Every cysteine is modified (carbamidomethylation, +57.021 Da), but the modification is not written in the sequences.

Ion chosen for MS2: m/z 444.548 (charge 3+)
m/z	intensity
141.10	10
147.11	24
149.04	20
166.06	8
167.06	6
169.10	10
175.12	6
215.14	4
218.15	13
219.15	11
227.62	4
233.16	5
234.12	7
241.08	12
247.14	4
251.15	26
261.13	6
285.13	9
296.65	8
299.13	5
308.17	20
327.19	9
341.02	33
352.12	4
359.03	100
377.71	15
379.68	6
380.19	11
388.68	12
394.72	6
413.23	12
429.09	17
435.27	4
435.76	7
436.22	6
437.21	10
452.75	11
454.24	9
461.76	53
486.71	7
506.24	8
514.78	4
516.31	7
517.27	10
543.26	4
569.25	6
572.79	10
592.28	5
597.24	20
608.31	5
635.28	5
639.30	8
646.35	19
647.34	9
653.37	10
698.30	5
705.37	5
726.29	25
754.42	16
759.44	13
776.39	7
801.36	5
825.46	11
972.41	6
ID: VFLGNSDNNSHK
Conf.: 90%
Next best: n/a
Molecular formula: C56H86N18O20
Annotated peaks: 147.11: y1, 801.36: y7, 972.41: y9, 486.71: y9++, 543.26: y10++, 247.14: b2, 234.12: y4-H2O++, 219.15: a2
Looks chimeric with: IHEGCEEPATHNALAK (4+, m/z 444.96): 218.15: y2, 251.15: b2, 380.19: b3, 437.21: b4, 516.31: y5, 597.24: b5, 653.37: y6, 726.29: b6, 754.42: y7, 825.46: y8

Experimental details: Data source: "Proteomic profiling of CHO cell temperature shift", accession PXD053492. organism=Cricetulus griseus. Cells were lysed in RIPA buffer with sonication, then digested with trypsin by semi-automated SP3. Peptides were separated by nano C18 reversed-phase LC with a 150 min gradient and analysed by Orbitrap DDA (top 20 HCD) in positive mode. Sample details: strain: CHO-K1 (monoclonal antibody producing); material: cells; medium: SFM-II; treatment: temperature shift to 31 °C. Enzymatic digestion was performed using trypsin. Spectra from Orbitrap Eclipse, fragmentation method HCD.